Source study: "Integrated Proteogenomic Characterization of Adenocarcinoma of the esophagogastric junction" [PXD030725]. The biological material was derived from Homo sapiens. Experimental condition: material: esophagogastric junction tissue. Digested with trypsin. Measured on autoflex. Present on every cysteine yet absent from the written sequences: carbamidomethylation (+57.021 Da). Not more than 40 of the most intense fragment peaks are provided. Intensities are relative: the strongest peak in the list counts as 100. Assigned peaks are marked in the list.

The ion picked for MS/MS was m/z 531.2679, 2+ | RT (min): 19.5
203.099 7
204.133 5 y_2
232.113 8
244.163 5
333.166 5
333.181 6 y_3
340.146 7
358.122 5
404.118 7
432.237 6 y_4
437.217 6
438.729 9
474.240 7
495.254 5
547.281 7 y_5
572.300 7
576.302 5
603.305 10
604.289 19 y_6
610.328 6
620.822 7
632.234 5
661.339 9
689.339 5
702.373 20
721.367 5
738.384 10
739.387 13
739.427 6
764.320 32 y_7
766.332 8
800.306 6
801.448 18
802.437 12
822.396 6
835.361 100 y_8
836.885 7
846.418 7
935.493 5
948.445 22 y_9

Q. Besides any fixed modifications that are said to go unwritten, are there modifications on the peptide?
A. No.

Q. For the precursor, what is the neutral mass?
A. The expression (m/z − 1.00728) × 2 evaluates to 1060.521 Da.

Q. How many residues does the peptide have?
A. 10 residues in total.

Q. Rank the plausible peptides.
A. LLACGDVEGK
Assignment confidence: near certain

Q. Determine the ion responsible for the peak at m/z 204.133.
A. m/z: 204.133 | Ion: y_2 | Description: the last 2 residues (GK), charge 1+